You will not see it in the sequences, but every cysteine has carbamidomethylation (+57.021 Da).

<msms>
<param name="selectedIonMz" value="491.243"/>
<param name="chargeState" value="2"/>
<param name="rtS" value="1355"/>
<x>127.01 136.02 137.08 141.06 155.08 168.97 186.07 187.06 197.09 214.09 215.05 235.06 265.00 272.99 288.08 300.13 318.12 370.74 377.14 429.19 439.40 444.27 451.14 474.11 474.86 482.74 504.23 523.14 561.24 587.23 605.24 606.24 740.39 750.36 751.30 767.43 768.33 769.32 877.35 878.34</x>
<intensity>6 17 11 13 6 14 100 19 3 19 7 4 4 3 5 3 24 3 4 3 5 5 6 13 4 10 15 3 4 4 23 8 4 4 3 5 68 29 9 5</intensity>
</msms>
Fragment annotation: y1 = 155.08, y2 = 318.12, y4 = 504.23, y5 = 605.24, y6 = 768.33, b2 = 214.09, b3 = 377.14, y2-H2O = 300.13, y3-H2O = 429.19, y5-H2O = 587.23, y6-H2O = 750.36, b2-NH3 = 197.09, a2 = 186.07, immonium Y = 136.02, y5+i = 606.24, y6+i = 769.32
Ranking:
* NVYTGEYK[Label:13C(6)15N(2)], probability 0.99
Bonds covered: 5 of 7
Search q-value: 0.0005
Protein: Aconitate hydratase, mitochondrial (ACO1, P19414)
Organism: Saccharomyces cerevisiae
Observed mass: 980.471 Da
Residues whose order the peaks leave open: N1-V2, G5-E6

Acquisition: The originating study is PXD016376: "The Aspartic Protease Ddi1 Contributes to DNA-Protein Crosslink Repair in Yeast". Sample from Saccharomyces cerevisiae. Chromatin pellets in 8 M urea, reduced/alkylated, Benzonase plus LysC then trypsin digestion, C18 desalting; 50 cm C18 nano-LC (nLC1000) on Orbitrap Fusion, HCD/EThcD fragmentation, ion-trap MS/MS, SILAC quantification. Experimental condition: material: chromatin fraction. Proteins were subjected to digestion with trypsin. The instrument in this experiment was Orbitrap Fusion; ions were fragmented by HCD. MS2 resolution: low (0.5 m/z tolerance).